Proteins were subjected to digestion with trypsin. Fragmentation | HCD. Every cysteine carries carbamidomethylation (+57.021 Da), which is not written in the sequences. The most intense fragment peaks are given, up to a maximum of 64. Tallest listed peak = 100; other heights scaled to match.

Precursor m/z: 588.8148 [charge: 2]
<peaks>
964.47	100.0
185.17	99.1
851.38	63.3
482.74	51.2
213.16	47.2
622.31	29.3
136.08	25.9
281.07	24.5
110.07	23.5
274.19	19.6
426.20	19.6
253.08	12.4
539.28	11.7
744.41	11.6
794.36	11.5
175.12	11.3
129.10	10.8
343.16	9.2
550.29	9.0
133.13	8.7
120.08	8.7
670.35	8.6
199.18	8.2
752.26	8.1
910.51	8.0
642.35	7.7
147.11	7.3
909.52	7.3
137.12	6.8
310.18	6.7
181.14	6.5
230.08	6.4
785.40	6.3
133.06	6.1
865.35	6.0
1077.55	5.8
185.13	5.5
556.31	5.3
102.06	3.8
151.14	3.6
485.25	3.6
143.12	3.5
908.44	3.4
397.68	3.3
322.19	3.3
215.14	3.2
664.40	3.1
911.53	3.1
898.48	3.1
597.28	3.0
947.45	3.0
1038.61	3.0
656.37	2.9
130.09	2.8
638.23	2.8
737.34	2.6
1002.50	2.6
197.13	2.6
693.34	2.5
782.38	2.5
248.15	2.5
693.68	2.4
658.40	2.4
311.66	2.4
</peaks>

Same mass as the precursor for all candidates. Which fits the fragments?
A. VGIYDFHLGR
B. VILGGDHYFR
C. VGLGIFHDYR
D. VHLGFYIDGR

B - VILGGDHYFR.

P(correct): 99%
Identified fragments: 175.12 y1, 322.19 y2, 485.25 y3, 622.31 y4, 737.34 y5, 794.36 y6, 397.68 y6 2+, 851.38 y7, 426.20 y7 2+, 964.47 y8, 482.74 y8 2+, 1077.55 y9, 539.28 y9 2+, 213.16 b2, 1002.50 b9, 947.45 y8-NH3, 185.17 a2, 230.08 internal GGD, 343.16 internal LGGD, 110.07 immonium H, 120.08 immonium F, 136.08 immonium Y